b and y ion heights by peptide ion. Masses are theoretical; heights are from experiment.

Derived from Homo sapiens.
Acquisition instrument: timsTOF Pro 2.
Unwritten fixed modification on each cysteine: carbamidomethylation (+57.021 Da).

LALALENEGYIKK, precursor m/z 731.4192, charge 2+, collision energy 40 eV
(298.2125 56%) <b3>;
(369.2496 82%) <b4>;
(388.2918 91%) <y3>;
(551.3552 68%) <y4>;
(608.3766 79%) <y5>;
(611.3763 53%) <b6>;
(737.4192 36%) <y6>;
(851.4622 64%) <y7>;
(854.4618 40%) <b8>;
(911.4833 44%) <b9>;
(980.5048 53%) <y8>;
(1093.5887 100%) <y9>;
(1164.6259 93%) <y10>;
(1277.7100 37%) <y11>;
(1348.7471 72%) <y12>

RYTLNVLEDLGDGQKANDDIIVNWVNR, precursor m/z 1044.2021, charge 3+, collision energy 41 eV
(160.5895 9%) <b2 2+>;
(747.4148 27%) <b6>;
(787.4210 52%) <y6>;
(1014.0189 80%) <y18 2+>;
(1104.5684 59%) <b9>;
(1243.6429 100%) <y10>

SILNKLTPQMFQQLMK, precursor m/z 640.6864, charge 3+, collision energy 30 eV
(314.2074 38%) <b3>;
(428.2504 28%) <b4>;
(498.2979 26%) <b9 2+>;
(575.7910 100%) <y9 2+>;
(626.3149 24%) <y10 2+>;
(647.3545 51%) <y5>;
(669.4294 22%) <b6>;
(770.4771 37%) <b7>;
(794.4229 30%) <y6>;
(803.9258 25%) <y13 2+>;
(860.4678 43%) <y14 2+>;
(925.4634 21%) <y7>;
(1053.5220 19%) <y8>;
(1150.5747 33%) <y9>;
(1251.6224 29%) <y10>

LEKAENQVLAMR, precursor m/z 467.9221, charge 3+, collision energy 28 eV
(243.1339 10%) <b2>;
(306.1594 9%) <y2>;
(343.1794 15%) <b6 2+>;
(377.1966 27%) <y3>;
(407.2087 8%) <b7 2+>;
(442.2660 10%) <b4>;
(490.2806 100%) <y4>;
(548.8035 11%) <b10 2+>;
(571.3086 14%) <b5>;
(580.3162 19%) <y10 2+>;
(589.3490 24%) <y5>;
(644.8375 18%) <y11 2+>;
(685.3515 19%) <b6>;
(717.4076 6%) <y6>;
(813.4101 18%) <b7>;
(831.4506 8%) <y7>;
(912.4785 8%) <b8>;
(960.4931 7%) <y8>;
(1025.5626 7%) <b9>;
(1031.5303 7%) <y9>

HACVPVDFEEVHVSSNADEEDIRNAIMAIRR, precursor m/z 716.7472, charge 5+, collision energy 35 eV
(369.1339 62%) <b3>;
(390.1789 82%) <b7 2+>;
(468.2024 100%) <b4>;
(515.3412 61%) <y4>;
(528.2344 64%) <b9 2+>;
(550.8271 44%) <y9 2+>;
(607.3691 44%) <y10 2+>;
(646.3817 19%) <y5>;
(664.3235 70%) <b6>;
(710.8193 64%) <b12 2+>;
(729.4039 80%) <y12 2+>;
(759.4658 58%) <y6>;
(760.3536 60%) <b13 2+>;
(779.3505 71%) <b7>;
(793.9252 76%) <y13 2+>;
(830.5029 38%) <y7>;
(851.4387 61%) <y14 2+>;
(886.9572 23%) <y15 2+>;
(904.4070 61%) <b16 2+>;
(926.4189 48%) <b8>;
(943.9787 64%) <y16 2+>;
(987.4947 48%) <y17 2+>;
(997.4391 44%) <b18 2+>;
(1031.0107 52%) <y18 2+>;
(1055.4615 18%) <b9>;
(1061.9603 57%) <b19 2+>;
(1184.5040 82%) <b10>;
(1283.5725 21%) <b11>

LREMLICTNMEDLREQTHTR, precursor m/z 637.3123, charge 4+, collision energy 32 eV
(276.1666 42%) <y2>;
(322.1834 29%) <b5 2+>;
(378.7255 39%) <b6 2+>;
(386.1908 15%) <y6 2+>;
(399.2350 27%) <b3>;
(458.7408 38%) <b7 2+>;
(520.7834 85%) <y8 2+>;
(530.2755 50%) <b4>;
(566.2861 47%) <b9 2+>;
(578.2969 72%) <y9 2+>;
(642.3318 45%) <y5>;
(642.8182 63%) <y10 2+>;
(643.3596 100%) <b5>;
(708.3384 53%) <y11 2+>;
(756.4437 47%) <b6>;
(765.3599 51%) <y12 2+>;
(815.8837 98%) <y13 2+>;
(895.8990 86%) <y14 2+>;
(916.4743 26%) <b7>;
(952.4411 38%) <y15 2+>;
(952.9550 12%) <b15 2+>;
(1017.5220 32%) <b8>;
(1131.5649 30%) <b9>;
(1262.6053 5%) <b10>

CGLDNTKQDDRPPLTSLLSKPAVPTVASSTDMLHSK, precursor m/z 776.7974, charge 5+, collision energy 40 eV
(371.2037 61%) <y3>;
(446.1704 29%) <b4>;
(484.2878 57%) <y4>;
(538.7557 93%) <y10 2+>;
(560.2133 69%) <b5>;
(588.2899 100%) <y11 2+>;
(615.3283 46%) <y5>;
(687.3401 72%) <y13 2+>;
(730.3552 23%) <y6>;
(789.3560 32%) <b7>;
(820.9193 51%) <y16 2+>;
(831.4029 60%) <y7>;
(899.9230 72%) <b16 2+>;
(917.4146 47%) <b8>;
(918.4349 74%) <y8>;
(956.4651 86%) <b17 2+>;
(1005.4670 73%) <y9>;
(1013.0071 88%) <b18 2+>;
(1032.4415 57%) <b9>;
(1056.5232 81%) <b19 2+>;
(1076.5040 43%) <y10>;
(1120.5706 85%) <b20 2+>;
(1175.5725 59%) <y11>;
(1254.1498 70%) <b23 2+>;
(1276.6201 38%) <y12>;
(1373.6730 33%) <y13>

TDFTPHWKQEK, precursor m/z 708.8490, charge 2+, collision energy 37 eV
(217.0819 52%) <b2>;
(364.1503 100%) <b3>;
(699.3097 36%) <b6>;
(718.3882 41%) <y5>;
(855.4471 46%) <y6>;
(952.4999 47%) <y7>;
(1053.5476 63%) <y8>;
(1200.6160 30%) <y9>

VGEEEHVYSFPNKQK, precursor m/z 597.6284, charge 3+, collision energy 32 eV
(307.6847 57%) <y5 2+>;
(390.6798 42%) <b7 2+>;
(403.2664 30%) <y3>;
(415.1823 37%) <b4>;
(472.2114 100%) <b8 2+>;
(517.3093 28%) <y4>;
(544.2249 34%) <b5>;
(555.8007 42%) <y9 2+>;
(589.2617 31%) <b10 2+>;
(614.3621 36%) <y5>;
(624.3302 39%) <y10 2+>;
(681.2839 33%) <b6>;
(688.8515 27%) <y11 2+>;
(753.3728 40%) <y12 2+>;
(758.8570 30%) <b13 2+>;
(761.4304 22%) <y6>;
(780.3522 23%) <b7>;
(817.8941 36%) <y13 2+>;
(846.4048 47%) <y14 2+>;
(848.4625 35%) <y7>;
(943.4156 23%) <b8>;
(1011.5258 29%) <y8>;
(1110.5942 10%) <y9>;
(1247.6531 33%) <y10>

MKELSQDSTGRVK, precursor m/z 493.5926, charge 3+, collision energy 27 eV
(260.1427 34%) <b2>;
(389.1853 38%) <b3>;
(416.6971 77%) <b7 2+>;
(445.7382 62%) <y8 2+>;
(459.3038 52%) <y4>;
(489.2542 47%) <y9 2+>;
(502.2694 53%) <b4>;
(545.7962 71%) <y10 2+>;
(560.3515 100%) <y5>;
(589.3014 30%) <b5>;
(610.3175 58%) <y11 2+>;
(647.3835 62%) <y6>;
(674.3650 65%) <y12 2+>;
(762.4105 53%) <y7>;
(832.3869 39%) <b7>;
(890.4690 23%) <y8>;
(919.4189 16%) <b8>;
(977.5010 47%) <y9>;
(1090.5851 50%) <y10>;
(1219.6277 25%) <y11>

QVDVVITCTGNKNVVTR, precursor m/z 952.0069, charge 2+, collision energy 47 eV
(228.1343 100%) <b2>;
(343.1612 70%) <b3>;
(442.2296 77%) <b4>;
(541.2980 88%) <b5>;
(588.3464 67%) <y5>;
(654.3821 100%) <b6>;
(716.4413 57%) <y6>;
(887.5057 65%) <y8>;
(988.5534 74%) <y9>;
(1148.5841 48%) <y10>;
(1249.6317 52%) <y11>;
(1362.7158 59%) <y12>;
(1461.7842 40%) <y13>

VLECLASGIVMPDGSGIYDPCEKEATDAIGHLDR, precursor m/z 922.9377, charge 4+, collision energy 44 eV
(403.2299 37%) <y3>;
(502.2330 45%) <b4>;
(540.2889 50%) <y4>;
(597.3104 24%) <y5>;
(615.3171 50%) <b5>;
(686.3542 54%) <b6>;
(710.3944 52%) <y6>;
(773.3862 16%) <b7>;
(781.4315 35%) <y7>;
(830.4077 32%) <b8>;
(856.4070 69%) <y15 2+>;
(943.4918 46%) <b9>;
(995.4522 100%) <y17 2+>;
(997.5062 26%) <y9>;
(1042.5602 65%) <b10>;
(1051.9943 35%) <y18 2+>;
(1068.5432 29%) <y10>;
(1080.5049 56%) <y19 2+>;
(1124.0210 69%) <y20 2+>;
(1152.5317 49%) <y21 2+>;
(1173.6006 25%) <b11>;
(1197.5858 38%) <y11>;
(1210.0452 65%) <y22 2+>;
(1258.5715 61%) <y23 2+>;
(1324.0918 24%) <y24 2+>;
(1325.6808 36%) <y12>;
(1454.7234 25%) <y13>;
(1458.6787 40%) <y27 2+>

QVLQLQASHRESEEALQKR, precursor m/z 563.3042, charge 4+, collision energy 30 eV
(431.2725 8%) <y3>;
(544.3566 65%) <y4>;
(615.3937 46%) <y5>;
(691.8604 96%) <y11 2+>;
(735.3764 100%) <y12 2+>;
(770.8950 53%) <y13 2+>;
(834.9243 22%) <y14 2+>;
(891.4663 24%) <y15 2+>;
(955.4955 42%) <y16 2+>